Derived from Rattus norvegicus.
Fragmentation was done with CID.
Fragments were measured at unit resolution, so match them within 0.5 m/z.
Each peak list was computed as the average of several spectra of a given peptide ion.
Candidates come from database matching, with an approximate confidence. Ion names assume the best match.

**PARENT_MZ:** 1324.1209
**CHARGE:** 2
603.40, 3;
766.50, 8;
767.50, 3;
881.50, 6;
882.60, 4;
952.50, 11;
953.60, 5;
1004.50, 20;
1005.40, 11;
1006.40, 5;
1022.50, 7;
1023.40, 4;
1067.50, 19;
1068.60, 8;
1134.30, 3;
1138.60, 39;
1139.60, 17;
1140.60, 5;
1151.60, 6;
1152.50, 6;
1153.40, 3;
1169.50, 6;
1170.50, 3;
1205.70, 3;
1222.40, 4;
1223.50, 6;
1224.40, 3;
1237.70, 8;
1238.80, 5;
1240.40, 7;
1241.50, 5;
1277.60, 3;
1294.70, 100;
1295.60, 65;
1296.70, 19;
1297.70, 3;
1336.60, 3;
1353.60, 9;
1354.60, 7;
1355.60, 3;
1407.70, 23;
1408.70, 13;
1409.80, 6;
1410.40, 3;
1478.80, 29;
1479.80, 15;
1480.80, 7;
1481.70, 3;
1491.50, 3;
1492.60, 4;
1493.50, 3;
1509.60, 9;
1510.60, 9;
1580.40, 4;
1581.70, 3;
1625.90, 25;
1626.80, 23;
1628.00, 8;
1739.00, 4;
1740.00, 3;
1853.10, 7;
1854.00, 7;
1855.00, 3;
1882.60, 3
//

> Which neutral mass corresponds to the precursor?
M = (m/z − 1.00728) × 2 = 2646.227 Da.

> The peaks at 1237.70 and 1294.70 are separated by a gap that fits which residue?
gap=57.00; residue=glycine (G); residue mass=57.02

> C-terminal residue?
R (arginine).

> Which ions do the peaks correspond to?
603.40 (y5); 766.50 (y6); 952.50 (y8); 953.60 (y8+i); 1004.50 (b9-H2O); 1022.50 (b9); 1023.40 (b9+i); 1067.50 (y9); 1068.60 (y9+i); 1138.60 (y10); 1139.60 (y10+i); 1151.60 (b10-H2O); 1152.50 (b10-NH3); 1153.40 (b10-NH3+i); 1169.50 (b10); 1170.50 (b10+i); 1223.50 (b11-NH3); 1224.40 (b11-NH3+i); 1237.70 (y11); 1238.80 (y11+i); 1277.60 (y12-NH3); 1294.70 (y12); 1295.60 (y12+i); 1336.60 (b12-NH3); 1353.60 (b12); 1354.60 (b12+i); 1407.70 (y13); 1408.70 (y13+i); 1478.80 (y14); 1479.80 (y14+i); 1625.90 (y15); 1626.80 (y15+i); 1739.00 (y16); 1740.00 (y16+i); 1853.10 (y17); 1854.00 (y17+i)

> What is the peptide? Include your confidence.
EMQADGYNIFAIGVADADYSELVR [near certain, 99%]

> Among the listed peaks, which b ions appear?
b9, b10 and b12.

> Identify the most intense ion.
Peak m/z 1294.70 -> y12: the last 12 residues (GVADADYSELVR), charge 1+.